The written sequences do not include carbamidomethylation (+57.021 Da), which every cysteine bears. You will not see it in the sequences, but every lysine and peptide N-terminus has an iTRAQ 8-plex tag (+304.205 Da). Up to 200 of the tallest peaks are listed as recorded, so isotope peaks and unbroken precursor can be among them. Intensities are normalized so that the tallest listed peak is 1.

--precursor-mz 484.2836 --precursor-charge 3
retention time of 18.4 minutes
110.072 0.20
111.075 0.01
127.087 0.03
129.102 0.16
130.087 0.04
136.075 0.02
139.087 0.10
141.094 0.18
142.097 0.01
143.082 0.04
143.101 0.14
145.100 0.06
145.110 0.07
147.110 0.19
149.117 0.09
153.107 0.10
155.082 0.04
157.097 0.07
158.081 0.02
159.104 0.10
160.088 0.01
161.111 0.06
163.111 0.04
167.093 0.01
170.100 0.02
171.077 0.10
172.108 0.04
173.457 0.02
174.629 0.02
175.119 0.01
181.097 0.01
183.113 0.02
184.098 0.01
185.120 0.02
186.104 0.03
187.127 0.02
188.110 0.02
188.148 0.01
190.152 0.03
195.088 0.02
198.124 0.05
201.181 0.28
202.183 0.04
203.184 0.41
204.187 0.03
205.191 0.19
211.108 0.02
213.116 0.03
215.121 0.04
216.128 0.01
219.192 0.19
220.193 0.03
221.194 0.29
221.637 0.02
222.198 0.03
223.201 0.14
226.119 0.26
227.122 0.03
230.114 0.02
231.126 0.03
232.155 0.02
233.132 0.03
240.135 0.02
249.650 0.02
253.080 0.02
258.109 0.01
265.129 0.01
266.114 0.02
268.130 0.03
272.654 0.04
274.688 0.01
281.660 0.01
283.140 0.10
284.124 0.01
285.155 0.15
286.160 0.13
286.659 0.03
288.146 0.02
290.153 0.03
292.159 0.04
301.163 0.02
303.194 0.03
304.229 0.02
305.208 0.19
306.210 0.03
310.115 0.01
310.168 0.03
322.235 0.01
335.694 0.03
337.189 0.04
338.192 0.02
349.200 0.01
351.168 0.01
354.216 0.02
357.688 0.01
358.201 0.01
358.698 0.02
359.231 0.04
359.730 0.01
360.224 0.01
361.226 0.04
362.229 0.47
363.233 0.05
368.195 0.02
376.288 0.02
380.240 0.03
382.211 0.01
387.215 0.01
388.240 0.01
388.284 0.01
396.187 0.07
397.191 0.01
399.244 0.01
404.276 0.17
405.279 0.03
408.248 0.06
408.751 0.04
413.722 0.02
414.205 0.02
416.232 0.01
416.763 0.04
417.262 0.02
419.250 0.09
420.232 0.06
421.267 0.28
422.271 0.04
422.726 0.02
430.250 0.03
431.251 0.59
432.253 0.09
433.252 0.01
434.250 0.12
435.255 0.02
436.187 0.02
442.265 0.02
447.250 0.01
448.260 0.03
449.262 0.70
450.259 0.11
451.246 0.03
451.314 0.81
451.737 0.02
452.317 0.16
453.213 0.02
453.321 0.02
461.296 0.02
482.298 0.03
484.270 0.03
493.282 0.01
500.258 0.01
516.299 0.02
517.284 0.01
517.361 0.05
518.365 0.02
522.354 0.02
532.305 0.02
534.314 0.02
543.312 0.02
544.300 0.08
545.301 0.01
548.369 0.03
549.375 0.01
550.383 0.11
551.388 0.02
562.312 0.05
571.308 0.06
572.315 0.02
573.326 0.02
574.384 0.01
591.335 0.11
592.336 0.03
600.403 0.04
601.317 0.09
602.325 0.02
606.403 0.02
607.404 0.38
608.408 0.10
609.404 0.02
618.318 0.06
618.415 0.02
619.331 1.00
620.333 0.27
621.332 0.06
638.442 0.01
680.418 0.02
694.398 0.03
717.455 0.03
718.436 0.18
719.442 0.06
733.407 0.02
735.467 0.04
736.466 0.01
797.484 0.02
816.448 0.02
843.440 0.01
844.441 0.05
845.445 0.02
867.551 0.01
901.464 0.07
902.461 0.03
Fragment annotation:
m/z 451.31: y1
m/z 550.38: y2
m/z 607.40: y3
m/z 735.47: y4
m/z 416.76: y5++
m/z 362.23: b1
m/z 449.26: b2
m/z 562.31: b3
m/z 619.33: b4
m/z 844.44: b6
m/z 901.46: b7
m/z 717.46: y4-H2O
m/z 718.44: y4-NH3
m/z 408.25: y5-NH3++
m/z 493.28: y7-NH3++
m/z 431.25: b2-H2O
m/z 544.30: b3-H2O
m/z 601.32: b4-H2O
m/z 421.27: a2
m/z 534.31: a3
m/z 591.34: a4
m/z 816.45: a6
m/z 127.09: internal GP-CO
m/z 129.10: internal GV-CO
m/z 143.08: internal P(ox)G-CO
m/z 155.08: internal GP
m/z 157.10: internal GV
m/z 171.08: internal P(ox)G
m/z 198.12: internal PQ-CO
m/z 226.12: internal PQ
m/z 258.11: internal SP(ox)G
m/z 268.13: internal P(ox)GP
m/z 283.14: internal GPQ
m/z 285.16: internal QGV
m/z 396.19: internal P(ox)GPQ
m/z 305.21: tag ion
m/z 227.12: internal PQ M+1
m/z 306.21: tag ion M+1
m/z 363.23: b1 M+1
m/z 397.19: internal P(ox)GPQ M+1
m/z 408.75: y5-NH3++ M+1
m/z 417.26: y5++ M+1
m/z 422.27: a2 M+1
m/z 432.25: b2-H2O M+1
m/z 433.25: b2-H2O M+2
m/z 452.32: y1 M+1
m/z 453.32: y1 M+2
m/z 545.30: b3-H2O M+1
m/z 551.39: y2 M+1
m/z 592.34: a4 M+1
m/z 602.33: b4-H2O M+1
m/z 608.41: y3 M+1
m/z 620.33: b4 M+1
m/z 621.33: b4 M+2
m/z 719.44: y4-NH3 M+1
m/z 736.47: y4 M+1
m/z 845.45: b6 M+1
m/z 902.46: b7 M+1
Sequence: GSP(ox)GPQGVK
Est. probability: 90%
Also possible: -
PTMs: oxidation on P3; Formula: C49[13C]14H107N17[15N]2O19; Precursor error: -7.7 ppm; Explained intensity: 56%; Cleavages seen: 8 of 8; Protein: Collagen type III alpha 1 chain (COL3A1, A0A8D2BLC3); Protein positions: 975-983; Neutral mass: 1449.829 Da

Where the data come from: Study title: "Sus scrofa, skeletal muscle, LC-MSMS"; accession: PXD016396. Species: Sus scrofa domesticus. The peptides come from proteins digested with trypsin. Run on Orbitrap Fusion, fragmented with HCD.